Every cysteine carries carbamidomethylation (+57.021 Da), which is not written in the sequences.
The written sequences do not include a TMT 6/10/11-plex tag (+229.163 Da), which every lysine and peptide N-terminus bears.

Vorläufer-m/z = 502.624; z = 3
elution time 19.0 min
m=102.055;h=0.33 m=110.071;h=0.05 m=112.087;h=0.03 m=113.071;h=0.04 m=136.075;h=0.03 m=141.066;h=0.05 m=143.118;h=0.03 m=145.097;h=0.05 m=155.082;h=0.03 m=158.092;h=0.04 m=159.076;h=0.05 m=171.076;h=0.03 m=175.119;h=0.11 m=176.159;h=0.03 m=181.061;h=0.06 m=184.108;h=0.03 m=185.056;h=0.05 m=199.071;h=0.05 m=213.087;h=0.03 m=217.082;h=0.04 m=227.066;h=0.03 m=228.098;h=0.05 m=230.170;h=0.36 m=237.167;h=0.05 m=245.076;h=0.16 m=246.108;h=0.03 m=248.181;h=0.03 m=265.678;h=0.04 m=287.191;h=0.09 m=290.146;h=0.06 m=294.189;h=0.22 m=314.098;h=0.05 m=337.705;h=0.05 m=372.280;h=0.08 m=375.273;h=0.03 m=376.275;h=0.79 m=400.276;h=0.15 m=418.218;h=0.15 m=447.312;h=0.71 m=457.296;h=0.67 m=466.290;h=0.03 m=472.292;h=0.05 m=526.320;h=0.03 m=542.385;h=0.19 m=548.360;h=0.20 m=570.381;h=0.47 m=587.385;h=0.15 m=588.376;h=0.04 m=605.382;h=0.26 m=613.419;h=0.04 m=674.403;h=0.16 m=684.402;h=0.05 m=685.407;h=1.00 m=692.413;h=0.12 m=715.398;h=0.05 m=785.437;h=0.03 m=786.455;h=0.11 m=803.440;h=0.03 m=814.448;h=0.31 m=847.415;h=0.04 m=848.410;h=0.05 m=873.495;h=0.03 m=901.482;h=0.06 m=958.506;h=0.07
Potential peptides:
* GLGLDESGTAK, confident, 99%
Formula: C59[13C]8H114N14[15N]2O22 | Backbone bonds with an ion: 10 of 10 | Residues the ladder does not order: none
Fragment ions:
m=102.055;h=0.33(immonium E) m=110.071;h=0.05(?) m=112.087;h=0.03(?) m=113.071;h=0.04(?) m=136.075;h=0.03(?) m=141.066;h=0.05(internal GT-H2O) m=143.118;h=0.03(?) m=145.097;h=0.05(?) m=155.082;h=0.03(?) m=158.092;h=0.04(?) m=159.076;h=0.05(internal GT) m=171.076;h=0.03(?) m=175.119;h=0.11(?) m=176.159;h=0.03(?) m=181.061;h=0.06(?) m=184.108;h=0.03(?) m=185.056;h=0.05(?) m=199.071;h=0.05(internal ES-H2O) m=213.087;h=0.03(?) m=217.082;h=0.04(internal ES) m=227.066;h=0.03(internal DE-H2O) m=228.098;h=0.05(internal SGT-H2O) m=230.170;h=0.36(whole tag) m=237.167;h=0.05(?) m=245.076;h=0.16(internal DE) m=246.108;h=0.03(internal SGT) m=248.181;h=0.03(?) m=265.678;h=0.04(y3-H2O²⁺) m=287.191;h=0.09(b1) m=290.146;h=0.06(?) m=294.189;h=0.22(y4-H2O²⁺) m=314.098;h=0.05(?) m=337.705;h=0.05(y5-H2O²⁺) m=372.280;h=0.08(a2) m=375.273;h=0.03(?) m=376.275;h=0.79(y1) m=400.276;h=0.15(b2) m=418.218;h=0.15(?) m=447.312;h=0.71(y2) m=457.296;h=0.67(b3) m=466.290;h=0.03(?) m=472.292;h=0.05(?) m=526.320;h=0.03(?) m=542.385;h=0.19(a4) m=548.360;h=0.20(y3) m=570.381;h=0.47(b4) m=587.385;h=0.15(?) m=588.376;h=0.04(?) m=605.382;h=0.26(y4) m=613.419;h=0.04(?) m=674.403;h=0.16(y5-H2O) m=684.402;h=0.05(?) m=685.407;h=1.00(b5) m=692.413;h=0.12(y5) m=715.398;h=0.05(?) m=785.437;h=0.03(?) m=786.455;h=0.11(a6) m=803.440;h=0.03(y6-H2O) m=814.448;h=0.31(b6) m=847.415;h=0.04(?) m=848.410;h=0.05(?) m=873.495;h=0.03(?) m=901.482;h=0.06(b7) m=958.506;h=0.07(b8)

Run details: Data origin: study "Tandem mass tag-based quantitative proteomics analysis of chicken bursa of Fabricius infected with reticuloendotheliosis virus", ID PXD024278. The sample was sourced from Gallus gallus. Conditions of this sample: strain: specific-pathogen-free chicken; material: bursa of Fabricius; fraction: 8. Protease used: trypsin. MS2 spectra: HCD, acquired on Q Exactive Plus.